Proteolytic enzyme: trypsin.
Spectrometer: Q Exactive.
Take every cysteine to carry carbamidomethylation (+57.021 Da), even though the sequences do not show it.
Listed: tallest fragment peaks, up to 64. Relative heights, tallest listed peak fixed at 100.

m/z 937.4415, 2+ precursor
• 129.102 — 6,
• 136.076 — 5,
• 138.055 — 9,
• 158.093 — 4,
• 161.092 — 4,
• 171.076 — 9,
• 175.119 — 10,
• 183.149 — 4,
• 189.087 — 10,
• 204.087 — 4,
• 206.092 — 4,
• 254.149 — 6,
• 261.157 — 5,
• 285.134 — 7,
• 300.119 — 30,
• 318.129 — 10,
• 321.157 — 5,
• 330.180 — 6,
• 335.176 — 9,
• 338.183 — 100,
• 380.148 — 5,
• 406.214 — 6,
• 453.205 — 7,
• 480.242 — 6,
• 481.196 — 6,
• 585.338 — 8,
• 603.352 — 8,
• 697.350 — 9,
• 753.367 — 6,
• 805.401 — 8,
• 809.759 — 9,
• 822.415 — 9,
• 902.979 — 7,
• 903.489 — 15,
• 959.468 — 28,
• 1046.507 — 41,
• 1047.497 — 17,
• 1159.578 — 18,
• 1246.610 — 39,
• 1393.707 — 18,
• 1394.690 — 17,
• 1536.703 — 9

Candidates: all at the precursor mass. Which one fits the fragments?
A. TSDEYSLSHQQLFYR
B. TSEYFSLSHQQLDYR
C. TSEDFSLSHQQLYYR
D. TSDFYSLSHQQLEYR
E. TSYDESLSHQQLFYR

Answer: B (TSEYFSLSHQQLDYR). b and y ion matches: 4 for A, 15 for B, 5 for C, 4 for D and 4 for E.

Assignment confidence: 99%
Matched peaks:
| m/z | ion |
|---|---|
| 175.119 | y1 |
| 338.183 | y2 |
| 453.205 | y3 |
| 822.415 | y6 |
| 959.468 | y7 |
| 480.242 | y7 2+ |
| 1046.507 | y8 |
| 1159.578 | y9 |
| 1246.610 | y10 |
| 1393.707 | y11 |
| 697.350 | y11 2+ |
| 189.087 | b2 |
| 318.129 | b3 |
| 481.196 | b4 |
| 1536.703 | b13 |
| 158.093 | y1-NH3 |
| 321.157 | y2-NH3 |
| 171.076 | b2-H2O |
| 300.119 | b3-H2O |
| 161.092 | a2 |
| 380.148 | int(SEY) |
| 136.076 | immonium Y |